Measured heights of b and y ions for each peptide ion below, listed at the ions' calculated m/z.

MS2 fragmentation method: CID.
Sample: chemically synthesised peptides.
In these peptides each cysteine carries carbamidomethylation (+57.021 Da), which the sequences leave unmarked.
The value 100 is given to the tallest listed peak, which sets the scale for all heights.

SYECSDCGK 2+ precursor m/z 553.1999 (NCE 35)
204.1343	4	y2
251.1026	32	b2
364.1649	17	y3
380.1452	19	b3
428.1522	21	y7++
479.1919	13	y4
509.6839	11	y8++
540.1759	6	b4
566.2239	23	y5
627.2079	2	b5
726.2545	62	y6
742.2349	4	b6
855.2971	100	y7
902.2655	2	b7
959.2870	4	b8

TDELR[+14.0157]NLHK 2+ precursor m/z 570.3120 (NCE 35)
217.0819	3	b2
284.1717	9	y2
346.1245	4	b3
372.1878	1	b6++
397.2558	3	y3
397.7534	27	y6++
428.7298	2	b7++
459.2086	2	b4
462.2747	99	y7++
497.2592	100	b8++
511.2987	8	y4
519.7881	3	y8++
629.3253	5	b5
681.4155	3	y5
743.3682	5	b6
794.4995	4	y6
856.4523	47	b7
923.5421	3	y7
993.5112	48	b8

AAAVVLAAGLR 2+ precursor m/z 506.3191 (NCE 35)
175.1190	30	y1
214.1186	16	b3
244.1530	3	y5++
288.2030	28	y2
313.1870	37	b4
345.2245	100	y3
350.2292	9	y7++
399.7634	4	y8++
412.2554	47	b5
416.2616	84	y4
435.2820	44	y9++
470.8005	17	y10++
487.2987	93	y5
525.3395	56	b6
596.3766	76	b7
600.3828	86	y6
667.4138	83	b8
699.4512	85	y7
724.4352	24	b9
798.5196	13	y8
837.5193	45	b10
869.5567	12	y9

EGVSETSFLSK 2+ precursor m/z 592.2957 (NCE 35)
187.0713	14	b2
234.1448	16	y2
286.1397	22	b3
341.6921	8	y6++
347.2289	14	y3
373.1718	14	b4
406.2134	14	y7++
449.7295	8	y8++
494.2973	32	y4
499.2637	66	y9++
502.2144	24	b5
527.7744	34	y10++
581.3293	66	y5
603.2620	20	b6
682.3770	82	y6
690.2941	34	b7
811.4196	34	y7
837.3625	16	b8
898.4517	100	y8
950.4465	24	b9
997.5201	38	y9
1037.4786	16	b10
1054.5415	8	y10

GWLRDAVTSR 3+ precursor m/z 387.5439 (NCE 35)
175.1190	2	y1
182.1030	4	y3++
231.6372	4	y4++
244.1080	29	b2
257.1502	1	b4++
262.1510	5	y2
314.6637	2	b5++
350.1823	12	b6++
357.1921	2	b3
363.1987	55	y3
399.7165	26	b7++
402.7198	7	y7++
450.2403	14	b8++
459.2618	100	y8++
462.2671	12	y4
513.2932	3	b4
552.3015	4	y9++
628.3202	1	b5
699.3573	6	b6
798.4257	3	b7

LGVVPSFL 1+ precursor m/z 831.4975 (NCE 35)
270.1812	1	b3
279.1703	5	y2
366.2024	2	y3
369.2496	2	b4
463.2551	100	y4
466.3024	2	b5
553.3344	5	b6
562.3235	8	y5
661.3920	3	y6
700.4028	32	b7
718.4134	17	y7

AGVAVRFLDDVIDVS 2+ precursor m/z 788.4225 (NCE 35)
433.2293	2	y4
522.7773	2	b10++
554.3409	2	b6
572.3115	10	b11++
628.8535	11	b12++
686.3670	100	b13++
735.9012	54	b14++
814.4934	7	b8
929.5203	4	b9
1044.5472	4	b10
1143.6157	11	b11
1256.6997	10	b12
1371.7267	5	b13